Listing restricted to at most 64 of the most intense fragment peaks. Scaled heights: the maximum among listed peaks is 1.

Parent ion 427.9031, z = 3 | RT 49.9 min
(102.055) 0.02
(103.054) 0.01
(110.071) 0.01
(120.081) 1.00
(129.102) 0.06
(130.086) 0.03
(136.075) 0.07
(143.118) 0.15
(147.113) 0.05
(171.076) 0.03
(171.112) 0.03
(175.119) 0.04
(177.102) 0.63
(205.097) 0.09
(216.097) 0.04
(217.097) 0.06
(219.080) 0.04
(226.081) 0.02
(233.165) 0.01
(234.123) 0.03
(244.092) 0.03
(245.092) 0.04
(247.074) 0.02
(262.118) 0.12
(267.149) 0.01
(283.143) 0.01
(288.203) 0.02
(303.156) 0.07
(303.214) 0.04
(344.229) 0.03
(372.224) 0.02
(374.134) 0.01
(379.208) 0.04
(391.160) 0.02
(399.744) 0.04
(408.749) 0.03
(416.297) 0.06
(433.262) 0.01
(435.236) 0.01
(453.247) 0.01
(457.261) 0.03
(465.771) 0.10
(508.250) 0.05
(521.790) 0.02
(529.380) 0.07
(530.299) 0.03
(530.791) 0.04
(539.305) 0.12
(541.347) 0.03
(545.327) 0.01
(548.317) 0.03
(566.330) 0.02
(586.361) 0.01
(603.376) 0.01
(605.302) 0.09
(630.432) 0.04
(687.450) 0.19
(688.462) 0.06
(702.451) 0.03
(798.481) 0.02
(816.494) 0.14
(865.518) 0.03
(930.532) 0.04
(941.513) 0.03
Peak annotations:
- 147.113: y1
- 303.214: y2
- 416.297: y3
- 529.380: y4
- 630.432: y5
- 687.450: y6
- 344.229: y6²⁺
- 816.494: y7
- 408.749: y7²⁺
- 930.532: y8
- 465.771: y8²⁺
- 539.305: y9²⁺
- 205.097: b2
- 129.102: y1-H2O
- 130.086: y1-NH3
- 798.481: y7-H2O
- 399.744: y7-H2O²⁺
- 457.261: y8-NH3²⁺
- 530.299: y9-H2O²⁺
- 530.791: y9-NH3²⁺
- 177.102: a2
- 216.097: internal NE-CO
- 226.081: internal NE-H2O
- 234.123: internal FN-CO
- 244.092: internal NE
- 262.118: internal FN
- 391.160: internal FNE
- 102.055: E immonium
- 120.081: F immonium
Best candidate: GFFNEGTIIRK (prob. 0.99)
Modifications: none
Calculated monoisotopic mass: 1280.6877 Da
Precursor mass error: -0.2 ppm
Bond coverage: 9 of 10
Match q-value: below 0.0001
Protein: m7GpppX diphosphatase (100121865, A0A7M7GFC5)
Residues: 98-108
Protein's organism: Nasonia vitripennis
Measured neutral mass: 1280.687 Da

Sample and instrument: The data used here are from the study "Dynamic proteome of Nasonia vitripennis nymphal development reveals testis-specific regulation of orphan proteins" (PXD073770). Taxon: Nasonia vitripennis. Protease used: trypsin. The measurements were made on Q Exactive HF.